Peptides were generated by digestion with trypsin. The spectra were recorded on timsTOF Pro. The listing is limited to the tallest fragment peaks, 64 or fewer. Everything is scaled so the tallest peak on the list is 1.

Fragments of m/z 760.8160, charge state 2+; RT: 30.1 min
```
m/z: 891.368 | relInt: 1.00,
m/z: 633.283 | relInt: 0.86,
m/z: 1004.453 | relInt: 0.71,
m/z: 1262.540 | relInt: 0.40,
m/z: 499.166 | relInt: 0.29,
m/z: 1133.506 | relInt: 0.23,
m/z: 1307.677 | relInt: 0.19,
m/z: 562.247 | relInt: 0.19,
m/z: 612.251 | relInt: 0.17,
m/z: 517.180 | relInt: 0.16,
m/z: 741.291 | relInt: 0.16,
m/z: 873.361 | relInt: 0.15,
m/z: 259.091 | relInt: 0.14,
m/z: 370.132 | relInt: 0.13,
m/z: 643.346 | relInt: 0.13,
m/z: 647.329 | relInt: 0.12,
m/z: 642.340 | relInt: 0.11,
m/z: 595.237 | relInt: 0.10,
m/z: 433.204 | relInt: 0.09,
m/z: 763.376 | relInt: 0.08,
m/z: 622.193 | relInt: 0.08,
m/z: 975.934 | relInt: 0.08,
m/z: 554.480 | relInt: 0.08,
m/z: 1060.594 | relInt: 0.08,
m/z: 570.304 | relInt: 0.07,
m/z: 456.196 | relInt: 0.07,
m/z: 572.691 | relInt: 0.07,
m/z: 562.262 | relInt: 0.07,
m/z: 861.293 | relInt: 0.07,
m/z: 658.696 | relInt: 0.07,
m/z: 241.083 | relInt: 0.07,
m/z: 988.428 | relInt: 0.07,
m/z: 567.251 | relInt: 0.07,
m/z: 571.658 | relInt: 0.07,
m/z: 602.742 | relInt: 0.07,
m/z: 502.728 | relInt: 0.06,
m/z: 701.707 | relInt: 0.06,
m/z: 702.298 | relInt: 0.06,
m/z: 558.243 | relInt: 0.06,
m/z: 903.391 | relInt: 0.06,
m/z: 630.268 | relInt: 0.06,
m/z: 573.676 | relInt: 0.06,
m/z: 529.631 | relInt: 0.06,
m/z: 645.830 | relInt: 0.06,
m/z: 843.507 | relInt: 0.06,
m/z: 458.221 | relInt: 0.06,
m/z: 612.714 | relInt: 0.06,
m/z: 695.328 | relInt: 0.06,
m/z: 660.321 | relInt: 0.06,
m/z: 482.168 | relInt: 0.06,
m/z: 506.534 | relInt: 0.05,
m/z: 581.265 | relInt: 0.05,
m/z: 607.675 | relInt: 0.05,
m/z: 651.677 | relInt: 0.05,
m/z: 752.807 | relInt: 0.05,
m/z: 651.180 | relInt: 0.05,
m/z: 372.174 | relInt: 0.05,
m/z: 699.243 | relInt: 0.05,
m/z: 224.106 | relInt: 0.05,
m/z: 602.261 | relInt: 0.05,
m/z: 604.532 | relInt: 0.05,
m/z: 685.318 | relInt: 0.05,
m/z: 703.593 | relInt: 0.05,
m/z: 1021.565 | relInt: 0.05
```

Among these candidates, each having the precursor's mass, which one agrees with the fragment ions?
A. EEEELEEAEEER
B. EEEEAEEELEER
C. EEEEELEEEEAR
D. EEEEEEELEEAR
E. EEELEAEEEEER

The answer is A.

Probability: 0.99
Ion assignments: 891.368 y7; 633.283 y5; 1004.453 y8; 1262.540 y10; 499.166 b4-H2O; 1133.506 y9; 562.247 y4; 612.251 b5-H2O; 517.180 b4; 741.291 b6-H2O; 873.361 y7-H2O; 259.091 b2; 433.204 y3; 241.083 b2-H2O; 567.251 y9++; 502.728 y8++; 558.243 y9-H2O++; 630.268 b5; 372.174 internal EEL